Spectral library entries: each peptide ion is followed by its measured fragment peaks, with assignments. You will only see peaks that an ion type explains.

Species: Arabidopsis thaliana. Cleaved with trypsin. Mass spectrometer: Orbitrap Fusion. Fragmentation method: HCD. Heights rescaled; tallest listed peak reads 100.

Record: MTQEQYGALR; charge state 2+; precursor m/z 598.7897
101.071 27 immonium Q
104.053 25 immonium M
136.076 9 immonium Y
175.119 32 y1
205.101 21 a2
215.084 13 b2-H2O
230.114 20 TQ internal
233.096 11 b2
258.109 18 QE internal
343.143 18 b3-H2O
361.154 14 b3
416.263 65 y4
473.740 37 y8-H2O²⁺
579.327 73 y5
690.364 13 y6-NH3
707.385 78 y6
836.428 100 y7
947.461 23 y8-NH3
964.487 71 y8
1065.535 31 y9
Posterior probability: 0.99

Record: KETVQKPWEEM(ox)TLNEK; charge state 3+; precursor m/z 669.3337
129.102 100 y1-H2O
130.086 11 y1-NH3
147.112 14 y1
240.134 45 b2-H2O
258.145 25 b2
329.184 18 TVQ internal
390.200 16 y3
413.183 15 PWE internal
586.322 12 b5
646.791 17 y10²⁺
648.000 33 precursor-CH4SO³⁺
663.661 20 precursor-NH3³⁺
710.840 12 y11²⁺
714.410 19 b6
874.925 34 y14²⁺
880.402 18 y7
907.453 21 y15-CH4SO²⁺
939.454 16 y15²⁺
1009.450 13 y8
1228.581 36 y10-CH4SO
1292.583 52 y10
Posterior probability: 0.99

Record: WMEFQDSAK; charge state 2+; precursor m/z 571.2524
84.044 3 immonium E-H2O
84.081 10 immonium K-NH3
101.071 5 immonium Q
104.053 5 immonium M
120.081 13 immonium F
129.102 16 y1-H2O
130.086 9 y1-NH3
147.113 16 y1
159.091 100 immonium W
201.124 3 y2-NH3
218.150 7 y2
290.132 36 a2
305.182 25 y3
318.126 7 b2
391.162 5 FQD internal
420.209 17 y4
530.260 4 y5-H2O
531.243 9 y5-NH3
548.265 12 y5
695.335 28 y6
806.365 10 y7-H2O
824.376 37 y7
955.417 16 y8
Posterior probability: 0.99